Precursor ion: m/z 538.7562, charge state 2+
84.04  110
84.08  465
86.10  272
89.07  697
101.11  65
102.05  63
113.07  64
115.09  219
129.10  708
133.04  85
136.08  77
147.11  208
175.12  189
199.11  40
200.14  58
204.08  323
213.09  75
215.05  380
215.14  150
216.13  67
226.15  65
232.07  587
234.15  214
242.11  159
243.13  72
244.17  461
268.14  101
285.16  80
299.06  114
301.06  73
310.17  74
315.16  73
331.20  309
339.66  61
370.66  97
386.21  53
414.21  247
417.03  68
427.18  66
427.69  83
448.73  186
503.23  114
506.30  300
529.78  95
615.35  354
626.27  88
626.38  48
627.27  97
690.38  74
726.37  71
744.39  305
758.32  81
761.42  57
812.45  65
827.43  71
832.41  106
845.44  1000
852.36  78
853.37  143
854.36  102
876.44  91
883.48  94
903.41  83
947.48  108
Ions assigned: 147.11 -> y1 +K; 244.17 -> y2 +P; 331.20 -> y3 +S; 615.35 -> y6 +GNL; 744.39 -> y7 +E; 845.44 -> y8 +T; 503.23 -> y9^2+ +C(+57.02); 232.07 -> b2 +AC(+57.02); 129.10 -> y1-H2O; 226.15 -> y2-H2O; 827.43 -> y8-H2O; 414.21 -> y8-H2O^2+; 204.08 -> a2; 84.04 -> E-H2O immonium; 84.08 -> K-NH3 immonium; 86.10 -> L/I immonium; 101.11 -> K immonium; 102.05 -> E immonium; 133.04 -> C(cam) immonium
Candidate: AC(+57.02)TEGNLSPK [0.99]
Chemical formula: C43H73N13O17S; Calculated monoisotopic mass: 1075.4968 Da; Mass error: +1.0 ppm; Explained intensity: 52%; Cleavages seen: 7 of 9; Protein match: Trifunctional purine biosynthetic protein adenosine-3 (A0A7M7G3M4); Taxon: Nasonia vitripennis; Order not fixed by the main ion series: G5-L7
Probably mixed in: KADAPM(+15.99)IVSK (2+, m/z 538.29): 200.14 -> b2; 234.15 -> y2; 315.16 -> b3; 386.21 -> b4; 690.38 -> y6; 761.42 -> y7; 876.44 -> y8; 947.48 -> y9

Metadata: The sample was taken from Nasonia vitripennis. Protease: trypsin. MS instrument: Q Exactive HF.